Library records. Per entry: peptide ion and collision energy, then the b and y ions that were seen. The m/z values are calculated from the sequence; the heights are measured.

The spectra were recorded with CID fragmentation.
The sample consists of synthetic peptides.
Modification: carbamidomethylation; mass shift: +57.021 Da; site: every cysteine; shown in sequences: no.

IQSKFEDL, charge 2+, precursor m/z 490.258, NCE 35
229.142[1] "b4++"
242.150[29] "b2"
247.129[7] "y2"
329.182[2] "b3"
424.711[21] "b7++"
433.716[10] "y7++"
457.277[1] "b4"
523.240[2] "y4"
604.345[1] "b5"
651.335[5] "y5"
733.388[9] "b6"
738.367[100] "y6"
848.415[9] "b7"
866.425[8] "y7"

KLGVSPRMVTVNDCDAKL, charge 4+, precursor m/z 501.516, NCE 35
242.186[4] "b2"
243.158[4] "b5++"
260.197[13] "y2"
303.649[11] "y5++"
331.234[15] "y3"
357.211[4] "b10+++"
361.163[19] "y6++"
369.735[2] "b7++"
390.234[4] "b11+++"
398.276[2] "b4"
418.184[74] "y7++"
428.248[19] "b12+++"
435.255[2] "b8++"
446.261[45] "y4"
466.590[27] "b13+++"
467.719[38] "y8++"
474.567[7] "y12+++"
485.308[47] "b5"
506.918[1] "y13+++"
518.242[9] "y9++"
519.934[8] "b14+++"
535.313[87] "b10++"
535.929[18] "y14+++"
558.276[10] "b15+++"
567.777[3] "y10++"
568.952[1] "y15+++"
581.955[15] "b16+++"
582.361[14] "b6"
584.847[100] "b11++"
587.959[4] "y16+++"
606.292[41] "y5"
624.654[86] "b17+++"
625.654[67] "y17+++"
633.297[2] "y11++"
641.869[38] "b12++"
699.382[36] "b13++"
711.347[3] "y12++"
721.319[33] "y6"
759.874[1] "y13++"
779.397[2] "b14++"
835.361[18] "y7"
836.911[12] "b15++"
872.429[62] "b16++"

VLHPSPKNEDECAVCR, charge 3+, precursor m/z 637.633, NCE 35
333.147[1] "y5++"
335.150[2] "y2"
350.219[20] "b3"
434.218[2] "y3"
437.251[2] "b8++"
501.772[8] "b9++"
505.255[3] "y4"
534.303[2] "b5"
559.285[6] "b10++"
576.724[2] "y9++"
623.807[7] "b11++"
631.356[4] "b6"
665.286[5] "y5"
689.298[10] "y11++"
732.814[3] "y12++"
739.341[3] "b13++"
759.451[1] "b7"
781.340[100] "y13++"
788.875[2] "b14++"
794.328[7] "y6"
849.870[4] "y14++"
868.890[1] "b15++"
873.494[2] "b8"
909.355[2] "y7"
1002.537[2] "b9"
1038.398[1] "y8"

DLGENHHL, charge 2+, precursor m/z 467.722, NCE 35
229.118[22] "b2"
260.635[3] "y4++"
269.161[9] "y2"
286.140[6] "b3"
325.156[1] "y5++"
353.667[97] "y6++"
402.175[35] "b7++"
406.220[7] "y3"
410.209[74] "y7++"
415.182[20] "b4"
520.263[19] "y4"
649.305[10] "y5"
666.284[2] "b6"
706.327[100] "y6"
803.343[7] "b7"

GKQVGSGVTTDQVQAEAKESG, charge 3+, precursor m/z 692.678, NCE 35
292.114[2] "y3"
314.182[1] "b3"
410.196[4] "y8++"
413.251[6] "b4"
420.209[13] "y4"
458.248[3] "b10++"
459.730[3] "y9++"
470.272[2] "b5"
491.246[21] "y5"
515.762[4] "b11++"
523.759[3] "y10++"
557.304[5] "b6"
579.791[9] "b12++"
581.273[2] "y11++"
614.326[3] "b7"
620.289[36] "y6"
629.325[25] "b13++"
631.797[4] "y12++"
682.320[3] "y13++"
713.394[12] "b8"
728.873[19] "b15++"
731.855[1] "y14++"
760.365[2] "y15++"
793.394[19] "b16++"
803.881[8] "y16++"
814.442[6] "b9"
819.384[39] "y8"
828.913[28] "b17++"
832.392[11] "y17++"
881.926[4] "y18++"
892.961[34] "b18++"
915.489[3] "b10"
918.453[8] "y9"
945.956[2] "y19++"
957.482[100] "b19++"
1000.998[4] "b20++"
1030.516[5] "b11"
1046.511[2] "y10"
1158.575[5] "b12"
1257.643[7] "b13"

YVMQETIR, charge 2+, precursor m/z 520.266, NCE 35
175.119[3] "y1"
259.650[3] "y4++"
263.139[31] "b2"
288.203[3] "y2"
389.251[29] "y3"
394.180[4] "b3"
438.734[2] "y7++"
646.352[20] "y5"
651.281[3] "b5"
752.328[2] "b6"
777.392[100] "y6"
865.412[2] "b7"
876.461[3] "y7"

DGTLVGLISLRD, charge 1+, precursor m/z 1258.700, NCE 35
656.361[1] "b7"
985.604[1] "y9"
1086.652[2] "y10"
1125.663[16] "b11"
1143.673[100] "y11"

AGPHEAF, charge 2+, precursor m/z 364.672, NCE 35
129.066[6] "b2"
166.086[69] "y1"
237.123[6] "y2"
282.132[5] "b6++"
300.642[18] "y5++"
329.153[9] "y6++"
492.220[9] "b5"
563.257[100] "b6"
600.278[22] "y5"
657.299[6] "y6"

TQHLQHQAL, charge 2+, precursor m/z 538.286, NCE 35
230.114[6] "b2"
331.198[3] "y3"
367.172[8] "b3"
373.191[2] "b6++"
423.733[28] "y7++"
437.220[46] "b7++"
468.257[11] "y4"
472.738[100] "b8++"
480.257[8] "b4"
487.762[1] "y8++"
596.315[5] "y5"
608.315[9] "b5"
709.399[7] "y6"
745.374[10] "b6"
846.458[20] "y7"
873.433[2] "b7"